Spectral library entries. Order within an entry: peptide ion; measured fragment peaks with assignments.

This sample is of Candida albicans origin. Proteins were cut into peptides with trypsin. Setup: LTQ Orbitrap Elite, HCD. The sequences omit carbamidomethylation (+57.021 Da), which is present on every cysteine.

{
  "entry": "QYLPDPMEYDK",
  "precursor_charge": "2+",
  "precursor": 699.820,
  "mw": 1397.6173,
  "msms": [[1259.677, 12], [1185.602, 15], [1130.628, 21], [1081.638, 9], [1070.594, 25], [1034.576, 10], [1017.523, 16], [1014.552, 28], [994.422, 25, "y(8)"], [960.534, 13], [945.403, 14], [944.922, 20], [944.533, 12], [937.440, 51], [902.484, 30], [901.467, 39], [865.403, 9], [860.454, 24], [851.459, 14], [850.414, 13], [847.453, 16], [800.420, 18], [789.414, 81], [782.343, 53, "y(6)"], [738.387, 24], [721.354, 9], [703.342, 16], [600.333, 10], [599.291, 10], [588.311, 17], [577.797, 16], [577.263, 15], [486.297, 32], [425.204, 10, "y(3)"], [405.215, 16, "b(3)"], [387.203, 13, "b(3)-H2O"], [369.217, 13], [362.149, 15], [359.230, 10], [358.141, 12], [334.157, 17], [328.189, 11], [326.173, 30], [315.131, 9], [292.130, 25, "b(2)"], [288.157, 9], [282.182, 21], [282.146, 10], [274.118, 24, "b(2)-H2O"], [270.146, 12], [268.166, 19], [267.110, 21], [264.136, 45, "a(2)"], [260.108, 11], [256.131, 44], [253.094, 14], [247.109, 28], [246.126, 24], [244.095, 13], [239.115, 12], [238.120, 18], [229.120, 9], [226.120, 12], [216.099, 10], [215.140, 15], [213.161, 24], [213.088, 23], [211.145, 25], [211.109, 9], [207.114, 11], [201.124, 25], [199.183, 12], [197.130, 18], [187.146, 15], [187.109, 15], [185.166, 57], [185.130, 14], [185.093, 12], [183.150, 26], [183.114, 9], [175.120, 66], [173.129, 25], [173.057, 10], [169.134, 24], [169.098, 35], [159.113, 12], [159.092, 12], [157.135, 11], [147.113, 34, "y(1)"], [144.081, 10], [141.103, 16], [136.076, 66, "Y immonium"], [133.044, 10], [130.087, 26, "y(1)-NH3"], [129.103, 86, "y(1)-H2O"], [120.082, 59], [110.072, 100], [104.054, 16, "M immonium"], [102.056, 13, "E immonium"], [101.072, 21, "a(1)"]]
}
Estimated confidence: very high, 99%

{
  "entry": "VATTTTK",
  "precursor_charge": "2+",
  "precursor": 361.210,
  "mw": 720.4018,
  "msms": [[703.415, 36], [686.386, 5], [622.344, 56, "y(6)"], [612.350, 6], [604.334, 23, "y(6)-H2O"], [586.333, 49], [575.318, 11], [569.307, 4], [568.318, 3], [561.290, 6], [560.304, 2], [558.291, 2], [551.307, 57, "y(5)"], [543.281, 3], [533.298, 6, "y(5)-H2O"], [515.287, 2], [513.280, 11], [507.280, 3], [489.279, 17], [471.263, 2], [458.227, 5], [450.258, 19, "y(4)"], [440.220, 3], [432.249, 3, "y(4)-H2O"], [422.208, 3], [387.190, 5], [376.198, 8], [367.173, 2], [363.202, 19], [359.167, 4], [357.180, 7], [353.195, 16], [352.206, 2, "prec-H2O 2+"], [349.210, 26, "y(3)"], [345.180, 2], [343.204, 3], [343.165, 2], [339.169, 4], [331.199, 5, "y(3)-H2O"], [330.193, 4], [325.191, 3], [304.161, 6], [302.671, 4, "y(6)-H2O 2+"], [293.670, 7], [289.188, 9], [286.142, 8], [284.173, 9], [274.146, 2], [273.147, 9], [268.130, 5], [266.162, 3], [262.152, 2], [258.146, 3], [256.130, 7], [248.162, 36, "y(2)"], [243.101, 4], [235.121, 7], [234.146, 3], [230.152, 9, "y(2)-H2O"], [226.120, 3], [218.151, 42], [215.140, 4], [214.119, 6], [211.145, 2], [203.104, 10], [201.125, 3], [200.141, 6], [187.145, 10], [185.166, 16], [185.094, 15], [185.058, 7], [183.150, 7], [175.121, 14], [175.108, 5], [173.093, 5], [171.114, 37, "b(2)"], [169.098, 5], [167.083, 4], [159.114, 3], [159.077, 3], [158.093, 4], [157.098, 4], [155.083, 2], [151.085, 4], [147.114, 78, "y(1)"], [143.119, 69, "a(2)"], [143.082, 19], [139.087, 2], [138.067, 3], [136.077, 2], [130.087, 31, "y(1)-NH3"], [129.103, 60, "y(1)-H2O"], [129.019, 5], [120.082, 13], [116.071, 2], [115.088, 11], [112.088, 3], [110.072, 100], [102.056, 2], [101.108, 3, "K immonium"]]
}
Estimated confidence: very high, 99%

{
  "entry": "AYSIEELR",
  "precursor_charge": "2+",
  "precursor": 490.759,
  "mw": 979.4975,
  "msms": [[909.468, 2, "y(7)"], [891.462, 1, "y(7)-H2O"], [884.404, 1], [839.419, 4], [800.490, 8], [791.444, 4], [756.393, 4], [746.408, 68, "y(6)"], [729.457, 17], [728.397, 3, "y(6)-H2O"], [711.445, 1], [659.376, 14, "y(5)"], [632.401, 6], [622.290, 1], [612.384, 1], [583.349, 1], [565.338, 1], [557.242, 1], [546.291, 24, "y(4)"], [529.267, 2, "y(4)-NH3"], [528.282, 3, "y(4)-H2O"], [519.316, 11], [501.306, 1], [499.302, 1], [482.788, 1], [470.262, 2], [459.211, 3, "internal SIEE"], [452.250, 2], [420.216, 2], [418.265, 3], [417.249, 9, "y(3)"], [411.173, 1], [400.751, 1], [389.221, 1], [385.258, 1], [382.207, 2], [372.177, 2, "internal IEE"], [365.231, 15], [354.168, 1, "internal IEE-H2O"], [334.142, 2], [330.164, 2], [322.141, 4, "b(3)"], [304.131, 6, "b(3)-H2O"], [294.182, 2], [288.204, 19, "y(2)"], [271.178, 4, "y(2)-NH3"], [263.104, 2], [260.127, 1], [259.093, 3, "internal EE"], [256.167, 3], [251.103, 2, "internal YS"], [244.094, 1], [243.136, 2, "internal IE"], [235.109, 17, "b(2)"], [230.115, 1], [223.109, 2, "internal YS-CO"], [219.114, 2], [215.140, 2, "internal IE-CO"], [211.145, 3], [207.114, 71, "a(2)"], [201.124, 5, "internal SI"], [199.182, 1], [197.093, 2], [189.088, 1], [187.073, 1], [185.129, 26], [183.150, 6], [183.114, 1, "internal SI-H2O"], [175.120, 16, "y(1)"], [173.129, 15, "internal SI-CO"], [171.077, 1], [169.098, 3], [161.093, 1], [158.093, 4, "y(1)-NH3"], [157.134, 23], [155.119, 4], [155.082, 1], [147.113, 6], [143.118, 1], [143.082, 3], [141.103, 3], [136.076, 100, "Y immonium"], [130.087, 3], [129.103, 5], [129.067, 4], [120.082, 10], [119.050, 2], [116.071, 4], [115.087, 1], [112.088, 1, "R-NH3 immonium"], [110.072, 1], [104.054, 2], [102.056, 2, "E immonium"], [101.072, 2]]
}
Estimated confidence: very high, 99%

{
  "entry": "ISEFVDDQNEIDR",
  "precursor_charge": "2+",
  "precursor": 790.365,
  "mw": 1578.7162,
  "msms": [[1467.661, 3, "y(12) 13C"], [1466.651, 3, "y(12)"], [1379.628, 3, "y(11)"], [1250.568, 8, "y(10)"], [1173.581, 3], [1103.504, 13, "y(9)"], [1081.502, 3], [1047.528, 2], [1034.543, 5], [1004.433, 23, "y(8)"], [953.466, 2], [952.446, 3], [942.506, 3], [889.410, 9, "y(7)"], [887.453, 3], [853.378, 3], [827.441, 4], [816.418, 3], [780.406, 2], [779.917, 3], [774.382, 8, "y(6)"], [772.405, 10], [771.445, 9], [757.351, 2, "y(6)-NH3"], [756.377, 2, "y(6)-H2O"], [755.389, 3], [646.319, 4, "y(5)"], [595.826, 3], [530.274, 2], [529.283, 3], [528.286, 2], [512.263, 2], [511.260, 2], [477.235, 2, "b(4)"], [473.243, 6], [463.226, 2], [457.206, 2], [449.240, 2, "a(4)"], [417.164, 2], [405.214, 3], [403.235, 3, "y(3)"], [377.230, 3], [377.180, 4], [375.227, 2], [364.152, 8, "internal SEF"], [360.154, 5], [358.169, 3], [330.167, 6, "b(3)"], [312.157, 13, "b(3)-H2O"], [300.173, 16], [292.131, 5], [290.149, 4, "y(2)"], [288.120, 2], [277.120, 4], [274.121, 2], [272.177, 11], [264.135, 6], [262.152, 100], [260.198, 5], [258.145, 2], [255.150, 2], [249.124, 5], [248.163, 4], [247.147, 2], [247.109, 4], [245.125, 7], [245.078, 8], [244.166, 13], [244.133, 3], [243.134, 4], [229.119, 3], [226.156, 3], [226.120, 3], [219.151, 4], [217.083, 9], [215.140, 3], [201.124, 9, "b(2)"], [199.073, 3], [185.129, 7], [185.094, 2], [183.114, 10, "b(2)-H2O"], [175.120, 33, "y(1)"], [173.130, 6, "a(2)"], [173.093, 3], [171.114, 4], [159.093, 4], [158.093, 8, "y(1)-NH3"], [157.135, 4], [147.114, 10], [145.098, 3], [143.118, 4], [136.077, 10], [130.087, 4], [129.103, 19], [120.082, 10, "F immonium"], [116.072, 2], [112.088, 4, "R-NH3 immonium"], [110.072, 4], [102.056, 8, "E immonium"], [101.072, 4, "Q immonium"]]
}
Estimated confidence: high, 90%

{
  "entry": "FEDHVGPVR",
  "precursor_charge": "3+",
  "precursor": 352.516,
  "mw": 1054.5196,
  "msms": [[805.473, 3], [792.402, 9], [791.402, 7], [790.418, 3], [784.374, 3], [774.389, 30], [773.388, 18], [756.385, 4], [718.437, 11], [717.433, 7], [702.409, 7], [701.404, 5], [677.373, 5], [676.377, 5], [659.361, 23], [658.360, 19], [631.367, 11], [630.364, 9], [619.368, 8], [618.366, 7], [587.379, 3], [572.333, 8], [571.329, 7], [559.294, 3], [543.327, 6], [527.334, 17, "y(5)"], [515.333, 5], [474.308, 6], [472.275, 13], [465.747, 4], [460.752, 44], [460.250, 14], [451.746, 9], [451.246, 3], [448.221, 6], [446.278, 6], [445.733, 5, "y(8)-H2O 2+"], [444.283, 4], [428.264, 40, "y(4)"], [414.193, 3], [413.188, 3], [411.237, 4, "y(4)-NH3"], [403.239, 33], [402.736, 17], [394.234, 3], [382.139, 9], [371.242, 7, "y(3)"], [364.127, 11], [359.721, 7], [359.221, 3], [357.251, 5], [354.216, 3, "y(3)-NH3"], [336.133, 4], [335.181, 5], [332.700, 5, "y(6) 2+"], [285.088, 4], [284.126, 6], [272.168, 4], [262.141, 17], [253.094, 10], [249.125, 3, "a(2)"], [247.076, 4], [244.130, 5], [226.156, 3], [226.120, 5], [225.099, 5], [219.081, 6], [209.141, 4], [209.092, 4], [203.067, 11], [201.125, 10], [201.070, 8], [199.073, 3], [187.109, 3], [186.125, 3, "y(3) 2+"], [175.120, 14, "y(1)"], [175.073, 20], [174.059, 9], [170.061, 3], [159.113, 20], [159.093, 21], [156.078, 4], [155.083, 4], [147.114, 47], [139.087, 4], [136.077, 9], [132.081, 3], [130.087, 58], [130.066, 28], [130.051, 8], [129.103, 57], [127.088, 3], [126.056, 6], [120.082, 99, "F immonium"], [115.051, 4], [110.072, 31, "H immonium"], [106.050, 10], [104.054, 100], [103.055, 9], [101.108, 3]]
}
Estimated confidence: very high, 99%